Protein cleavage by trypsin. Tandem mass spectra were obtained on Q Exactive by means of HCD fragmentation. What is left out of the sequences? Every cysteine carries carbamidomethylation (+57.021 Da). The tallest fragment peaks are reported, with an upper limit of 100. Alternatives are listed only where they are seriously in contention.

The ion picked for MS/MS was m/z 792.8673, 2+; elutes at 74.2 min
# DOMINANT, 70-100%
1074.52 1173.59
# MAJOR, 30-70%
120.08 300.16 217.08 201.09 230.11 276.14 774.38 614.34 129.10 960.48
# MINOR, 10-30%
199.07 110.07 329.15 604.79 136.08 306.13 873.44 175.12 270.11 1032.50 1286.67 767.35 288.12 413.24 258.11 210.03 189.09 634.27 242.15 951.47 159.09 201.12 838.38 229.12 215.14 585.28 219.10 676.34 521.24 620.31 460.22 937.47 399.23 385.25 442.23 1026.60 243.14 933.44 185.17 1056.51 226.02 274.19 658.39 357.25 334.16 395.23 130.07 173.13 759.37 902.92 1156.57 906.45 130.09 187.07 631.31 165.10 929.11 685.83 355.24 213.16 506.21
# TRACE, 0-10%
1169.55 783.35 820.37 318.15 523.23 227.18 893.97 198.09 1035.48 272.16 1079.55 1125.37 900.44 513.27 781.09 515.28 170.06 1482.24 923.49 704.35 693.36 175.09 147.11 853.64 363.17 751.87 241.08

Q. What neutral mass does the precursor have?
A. A neutral mass of 1583.720 Da follows from (m/z − 1.00728) × 2.

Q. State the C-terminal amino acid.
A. Alanine, symbol A.

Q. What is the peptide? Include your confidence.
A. FQSSAVM[+15.9949]ALQEASEA (0.99)

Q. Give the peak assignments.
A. 219.10 = y2; 306.13 = y3; 506.21 = y5; 634.27 = y6; 276.14 = b2; 363.17 = b3; 521.24 = b5; 620.31 = b6; 767.35 = b7; 838.38 = b8; 951.47 = b9; 201.09 = y2-H2O; 288.12 = y3-H2O; 774.38 = b8-CH4SO; 820.37 = b8-H2O; 120.08 = imm F